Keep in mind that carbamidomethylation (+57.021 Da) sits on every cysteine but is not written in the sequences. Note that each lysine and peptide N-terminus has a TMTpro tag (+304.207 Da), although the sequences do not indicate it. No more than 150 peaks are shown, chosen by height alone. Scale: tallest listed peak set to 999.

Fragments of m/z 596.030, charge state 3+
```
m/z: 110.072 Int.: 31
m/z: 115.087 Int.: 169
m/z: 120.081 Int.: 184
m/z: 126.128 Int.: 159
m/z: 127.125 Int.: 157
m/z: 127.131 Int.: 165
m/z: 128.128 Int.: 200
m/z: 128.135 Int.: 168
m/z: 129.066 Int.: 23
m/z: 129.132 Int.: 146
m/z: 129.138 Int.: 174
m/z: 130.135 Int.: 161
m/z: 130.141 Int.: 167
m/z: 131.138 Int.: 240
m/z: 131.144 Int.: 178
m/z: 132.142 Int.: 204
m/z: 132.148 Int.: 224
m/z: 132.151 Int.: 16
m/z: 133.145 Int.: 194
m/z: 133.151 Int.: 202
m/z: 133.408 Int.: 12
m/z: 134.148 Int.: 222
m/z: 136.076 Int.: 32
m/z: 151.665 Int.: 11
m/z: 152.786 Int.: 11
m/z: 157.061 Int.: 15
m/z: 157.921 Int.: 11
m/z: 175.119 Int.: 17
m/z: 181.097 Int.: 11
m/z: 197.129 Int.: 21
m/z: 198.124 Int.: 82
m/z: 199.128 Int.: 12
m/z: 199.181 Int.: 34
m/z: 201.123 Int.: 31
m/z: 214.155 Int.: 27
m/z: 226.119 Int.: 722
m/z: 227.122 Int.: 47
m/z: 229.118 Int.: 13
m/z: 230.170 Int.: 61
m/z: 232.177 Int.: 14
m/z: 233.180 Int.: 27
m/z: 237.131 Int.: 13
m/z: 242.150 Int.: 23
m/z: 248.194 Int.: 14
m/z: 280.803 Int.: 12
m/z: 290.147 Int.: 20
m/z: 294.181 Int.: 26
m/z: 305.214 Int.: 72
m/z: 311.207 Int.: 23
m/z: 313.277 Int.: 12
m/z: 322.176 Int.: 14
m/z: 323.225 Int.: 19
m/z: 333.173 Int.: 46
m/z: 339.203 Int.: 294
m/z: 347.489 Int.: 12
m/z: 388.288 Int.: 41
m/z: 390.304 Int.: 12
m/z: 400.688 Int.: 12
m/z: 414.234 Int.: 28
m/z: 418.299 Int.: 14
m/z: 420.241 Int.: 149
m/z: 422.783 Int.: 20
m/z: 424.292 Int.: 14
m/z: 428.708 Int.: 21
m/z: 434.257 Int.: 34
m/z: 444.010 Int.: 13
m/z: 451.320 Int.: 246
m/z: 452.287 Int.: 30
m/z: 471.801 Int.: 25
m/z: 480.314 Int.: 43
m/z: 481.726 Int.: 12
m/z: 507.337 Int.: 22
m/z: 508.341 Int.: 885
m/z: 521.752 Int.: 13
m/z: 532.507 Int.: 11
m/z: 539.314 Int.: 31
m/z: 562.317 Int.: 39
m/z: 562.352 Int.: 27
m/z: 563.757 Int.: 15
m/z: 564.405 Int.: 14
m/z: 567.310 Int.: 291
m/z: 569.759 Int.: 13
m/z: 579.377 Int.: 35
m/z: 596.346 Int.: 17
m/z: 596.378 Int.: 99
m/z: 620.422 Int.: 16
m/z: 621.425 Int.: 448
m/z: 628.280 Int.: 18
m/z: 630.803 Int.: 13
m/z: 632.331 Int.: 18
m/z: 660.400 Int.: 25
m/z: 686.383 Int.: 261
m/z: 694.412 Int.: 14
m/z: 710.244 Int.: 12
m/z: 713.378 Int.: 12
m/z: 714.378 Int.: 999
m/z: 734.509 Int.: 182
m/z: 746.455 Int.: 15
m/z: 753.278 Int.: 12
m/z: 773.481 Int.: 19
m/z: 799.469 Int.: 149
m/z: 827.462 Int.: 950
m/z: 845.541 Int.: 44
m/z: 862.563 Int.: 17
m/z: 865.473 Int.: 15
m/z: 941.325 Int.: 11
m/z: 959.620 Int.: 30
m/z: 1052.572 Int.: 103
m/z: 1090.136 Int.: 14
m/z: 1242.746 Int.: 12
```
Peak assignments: 714.378 (b3), 827.462 (b4), 508.341 (y2), 226.119 (internal PQ), 621.425 (y3), 339.203 (internal IPQ), 567.310 (b2), 686.383 (a3), 451.320 (y1), 131.138 (tag reporter), 132.148 (tag reporter), 134.148 (tag reporter), 132.142 (tag reporter), 133.151 (tag reporter), 128.128 (tag reporter), 133.145 (tag reporter), 120.081 (immonium F), 734.509 (y4), 131.144 (tag reporter), 129.138 (tag reporter), 128.135 (tag reporter), 130.141 (tag reporter), 127.131 (tag reporter), 130.135 (tag reporter), 126.128 (tag reporter), 127.125 (tag reporter), 420.241 (b1), 799.469 (a4), 129.132 (tag reporter), 1052.572 (b6), 198.124 (internal PQ-CO), 305.214 (tag ion), 227.122 (internal PQ iso1), 845.541 (y5-NH3), 480.314 (y6++), 539.314 (a2), 452.287 (internal IPQL), 959.620 (y6), 214.155 (internal QL-CO), 471.801 (y6-NH3++), 242.150 (internal QL), 862.563 (y5), 132.151 (tag reporter), 199.128 (internal PQ-CO iso1)
Suggested sequence: DFFIPQLIGK
Estimated confidence: 99%
PTMs: only the fixed ones | Calculated monoisotopic mass: 1785.0686 Da | Explained intensity: 86% | Bond coverage: 9 of 9 | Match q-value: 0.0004 | From protein: Large ribosomal subunit protein mL44 (MRPL44, A0A9F2N925)

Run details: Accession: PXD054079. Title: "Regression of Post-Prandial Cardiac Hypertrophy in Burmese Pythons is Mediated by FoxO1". The sample comes from Python bivittatus. Sample details: material: heart ventricle tissue; mixed: pooled feeding timepoints (TMT multiplex). The proteins were cleaved with trypsin. Tandem mass spectra were obtained on Q Exactive HF-X. The peak lists were processed by MaxQuant, which moves fragments of known charge to their 1+ m/z.